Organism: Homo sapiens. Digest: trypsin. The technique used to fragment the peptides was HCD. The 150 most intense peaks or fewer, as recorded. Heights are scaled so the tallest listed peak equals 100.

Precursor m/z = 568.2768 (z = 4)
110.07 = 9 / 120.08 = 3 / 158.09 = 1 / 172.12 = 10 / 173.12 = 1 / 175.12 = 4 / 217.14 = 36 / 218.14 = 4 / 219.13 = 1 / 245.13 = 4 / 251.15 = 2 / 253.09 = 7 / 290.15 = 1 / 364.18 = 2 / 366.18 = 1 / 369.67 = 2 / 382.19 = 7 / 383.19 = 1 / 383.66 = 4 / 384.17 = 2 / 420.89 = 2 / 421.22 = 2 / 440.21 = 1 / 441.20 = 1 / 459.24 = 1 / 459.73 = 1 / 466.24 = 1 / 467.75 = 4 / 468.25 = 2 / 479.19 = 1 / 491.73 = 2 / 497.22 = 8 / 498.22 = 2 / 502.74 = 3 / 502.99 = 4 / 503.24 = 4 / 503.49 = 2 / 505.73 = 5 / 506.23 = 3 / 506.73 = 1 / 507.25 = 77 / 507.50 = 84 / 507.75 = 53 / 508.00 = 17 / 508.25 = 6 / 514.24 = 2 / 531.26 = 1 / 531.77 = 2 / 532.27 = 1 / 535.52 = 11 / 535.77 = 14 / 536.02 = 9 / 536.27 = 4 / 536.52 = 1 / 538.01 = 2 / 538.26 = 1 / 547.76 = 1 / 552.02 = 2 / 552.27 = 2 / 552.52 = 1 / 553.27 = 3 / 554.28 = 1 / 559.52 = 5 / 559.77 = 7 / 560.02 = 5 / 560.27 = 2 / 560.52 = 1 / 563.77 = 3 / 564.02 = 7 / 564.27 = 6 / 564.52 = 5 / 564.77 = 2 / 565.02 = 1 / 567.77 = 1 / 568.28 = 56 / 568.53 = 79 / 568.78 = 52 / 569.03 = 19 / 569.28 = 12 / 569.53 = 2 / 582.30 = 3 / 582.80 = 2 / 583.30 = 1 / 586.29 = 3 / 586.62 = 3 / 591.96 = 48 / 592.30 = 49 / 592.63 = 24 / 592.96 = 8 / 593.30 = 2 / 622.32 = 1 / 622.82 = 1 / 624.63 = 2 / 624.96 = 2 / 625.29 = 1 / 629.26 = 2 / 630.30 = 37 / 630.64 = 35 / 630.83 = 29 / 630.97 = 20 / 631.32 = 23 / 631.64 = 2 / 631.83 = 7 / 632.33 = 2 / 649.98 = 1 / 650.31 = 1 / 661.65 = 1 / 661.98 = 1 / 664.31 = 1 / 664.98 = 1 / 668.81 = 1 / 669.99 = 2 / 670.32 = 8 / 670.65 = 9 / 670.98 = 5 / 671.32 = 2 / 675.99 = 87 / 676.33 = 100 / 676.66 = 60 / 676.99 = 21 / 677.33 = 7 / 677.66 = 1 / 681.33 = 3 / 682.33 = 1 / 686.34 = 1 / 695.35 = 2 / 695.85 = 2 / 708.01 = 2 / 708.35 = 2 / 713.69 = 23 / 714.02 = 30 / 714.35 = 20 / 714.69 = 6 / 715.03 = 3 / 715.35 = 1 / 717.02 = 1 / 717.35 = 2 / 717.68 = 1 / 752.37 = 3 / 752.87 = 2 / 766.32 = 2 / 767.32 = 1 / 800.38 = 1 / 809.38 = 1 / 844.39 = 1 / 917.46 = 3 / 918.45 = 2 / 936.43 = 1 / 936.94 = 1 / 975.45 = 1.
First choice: MLHDNRNEPTQPRQSGSFR
Chance of being right: 0.99
Modified residues: none
Molecular formula: C93H148N34O31S
Calculated monoisotopic mass: 2269.0770 Da
From protein: PDZ and LIM domain protein 3 (PDLIM3, Q53GG5)
Taxon: Homo sapiens
Order taken from the database: N5-R6, T10-Q11, P12-R13, G16-S17
Fragment matches: 110.07 (immonium H), 120.08 (immonium F), 158.09 (y1-NH3), 175.12 (y1), 217.14 (a2), 218.14 (a2 13C), 245.13 (b2), 251.15 (internal LH), 253.09 (internal HD), 364.18 (b3-H2O), 366.18 (internal LHD), 382.19 (b3), 383.19 (b3 13C), 420.89 (y11+++), 421.22 (y11+++ 13C), 441.20 (b7++), 459.24 (y8-NH3++), 466.24 (y4), 467.75 (y8++), 468.25 (y8++ 13C), 497.22 (b4), 498.22 (b4 13C), 505.73 (b8++), 506.23 (b8++ 13C), 506.73 (b8++ 13C2), 507.25 (y17++++), 507.50 (y17++++ 13C), 507.75 (y17++++ 13C2), 508.00 (y17++++ 13C3), 514.24 (internal NRNE), 535.52 (y18++++), 535.77 (y18++++ 13C), 536.02 (y18++++ 13C2), 536.27 (y18++++ 13C3), 553.27 (y5), 554.28 (y5 13C), 563.77 (p-H2O++++), 564.02 (p-NH3++++), 564.27 (p-NH3++++ 13C), 564.52 (p-NH3++++ 13C2), 564.77 (p-NH3++++ 13C3), 568.28 (p++++), 568.53 (p++++ 13C), 568.78 (p++++ 13C2), 569.03 (p++++ 13C3), 582.30 (y10++), 582.80 (y10++ 13C), 583.30 (y10++ 13C2), 591.96 (y15+++), 592.30 (y15+++ 13C), 592.63 (y15+++ 13C2), 592.96 (y15+++ 13C3), 622.32 (y11-NH3++), 622.82 (y11-NH3++ 13C), 630.30 (y16+++), 630.64 (y16+++ 13C), 630.83 (y11++), 630.97 (y16+++ 13C2), 631.32 (y11++ 13C), 631.83 (y11++ 13C2), 632.33 (y11++ 13C3), 650.31 (b17+++), 668.81 (b11++), 675.99 (y17+++), 676.33 (y17+++ 13C), 676.66 (y17+++ 13C2), 676.99 (y17+++ 13C3), 681.33 (y6), 682.33 (y6 13C), 686.34 (y12-H2O++), 695.35 (y12++), 695.85 (y12++ 13C), 713.69 (y18+++), 714.02 (y18+++ 13C), 714.35 (y18+++ 13C2), 714.69 (y18+++ 13C3), 752.37 (y13++), 752.87 (y13++ 13C), 917.46 (y8-NH3), 918.45 (y8-NH3 13C)